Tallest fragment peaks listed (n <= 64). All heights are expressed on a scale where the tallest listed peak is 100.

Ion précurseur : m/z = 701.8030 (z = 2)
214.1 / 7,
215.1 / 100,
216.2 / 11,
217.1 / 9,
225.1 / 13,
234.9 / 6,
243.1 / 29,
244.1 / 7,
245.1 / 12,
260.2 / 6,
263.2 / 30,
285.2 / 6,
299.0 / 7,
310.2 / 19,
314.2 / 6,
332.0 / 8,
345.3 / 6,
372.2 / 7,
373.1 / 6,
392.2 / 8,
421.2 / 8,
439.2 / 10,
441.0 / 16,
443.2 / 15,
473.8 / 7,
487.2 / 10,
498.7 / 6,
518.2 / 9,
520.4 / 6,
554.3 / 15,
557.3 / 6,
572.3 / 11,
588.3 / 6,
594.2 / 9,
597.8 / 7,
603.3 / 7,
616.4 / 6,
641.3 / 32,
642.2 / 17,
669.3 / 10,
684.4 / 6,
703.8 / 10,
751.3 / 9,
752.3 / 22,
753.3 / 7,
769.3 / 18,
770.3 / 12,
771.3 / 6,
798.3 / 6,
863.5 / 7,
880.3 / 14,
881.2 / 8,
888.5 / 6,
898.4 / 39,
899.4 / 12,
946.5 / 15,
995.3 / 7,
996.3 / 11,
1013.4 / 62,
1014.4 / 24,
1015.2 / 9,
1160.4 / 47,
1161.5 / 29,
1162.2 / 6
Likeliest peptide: ELFDEQSDEYK, 99%
PTMs: none
Formula: C61H87N13O25
Precursor mass error: -1.5 ppm
Matched intensity: 65%
Measured neutral mass: 1401.591 Da
Peak assignments:
* 215.1 = a2
* 1013.4 = y8
* 1160.4 = y9
* 898.4 = y7
* 641.3 = y5
* 1161.5 = y9 iso1
* 243.1 = b2
* 1014.4 = y8 iso1
* 752.3 = y6-NH3
* 310.2 = y2
* 769.3 = y6
* 642.2 = y5 iso1
* 554.3 = y4
* 880.3 = y7-H2O
* 225.1 = b2-H2O
* 770.3 = y6 iso1
* 899.4 = y7 iso1
* 996.3 = y8-NH3
* 487.2 = b4-H2O
* 439.2 = y3
* 751.3 = y6-H2O
* 881.2 = y7-H2O iso1
* 421.2 = y3-H2O
* 372.2 = b3-H2O
* 995.3 = y8-H2O
* 753.3 = y6-NH3 iso1
* 616.4 = b5-H2O

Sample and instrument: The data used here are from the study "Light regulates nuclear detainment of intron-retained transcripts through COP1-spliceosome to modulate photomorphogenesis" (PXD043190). Source organism: Arabidopsis thaliana. Proteins were subjected to digestion with trypsin. Tandem mass spectra were obtained on Orbitrap Fusion by means of HCD fragmentation. Fragment m/z values are accurate only to about 0.5.